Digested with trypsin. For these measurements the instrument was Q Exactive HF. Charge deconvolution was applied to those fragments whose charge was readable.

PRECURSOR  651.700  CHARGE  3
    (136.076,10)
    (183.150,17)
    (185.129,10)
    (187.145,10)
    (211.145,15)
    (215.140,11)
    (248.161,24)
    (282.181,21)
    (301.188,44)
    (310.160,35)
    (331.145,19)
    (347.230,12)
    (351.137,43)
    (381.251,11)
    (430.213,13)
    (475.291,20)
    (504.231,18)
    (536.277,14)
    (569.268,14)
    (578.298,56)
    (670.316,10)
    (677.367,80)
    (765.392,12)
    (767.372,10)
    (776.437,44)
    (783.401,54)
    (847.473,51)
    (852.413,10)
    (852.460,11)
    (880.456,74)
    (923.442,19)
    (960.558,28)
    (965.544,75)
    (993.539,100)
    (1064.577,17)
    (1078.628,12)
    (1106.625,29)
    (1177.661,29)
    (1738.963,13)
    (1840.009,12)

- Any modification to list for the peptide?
  None to report.

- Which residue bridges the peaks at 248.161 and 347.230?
  The peaks are 99.069 apart, matching valine (V) with residue mass 99.068.

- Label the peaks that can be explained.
  993.539 b9; 677.367 y7; 965.544 a9; 880.456 b8; 578.298 y6; 783.401 b7; 847.473 y9; 776.437 y8; 1177.661 b11; 1106.625 b10; 960.558 y10; 248.161 y2; 475.291 y5; 331.145 internal VCGA; 183.150 internal PI-CO; 211.145 internal PI; 1738.963 y17; 347.230 y3; 1078.628 a10; 765.392 b7-H2O; 1840.009 y18; 215.140 b2; 852.460 a8; 187.145 a2; 185.129 internal LA

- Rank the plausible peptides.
  LTAERPDPILAVVCGAVTK
Estimated confidence: 99%
Other possibilities: none close

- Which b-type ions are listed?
  b2, b7, b8, b9, b10 and b11.

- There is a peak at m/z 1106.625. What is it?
  The ion b10 gives the peak at m/z 1106.625; it corresponds to the first 10 residues (LTAERPDPIL), charge 1+.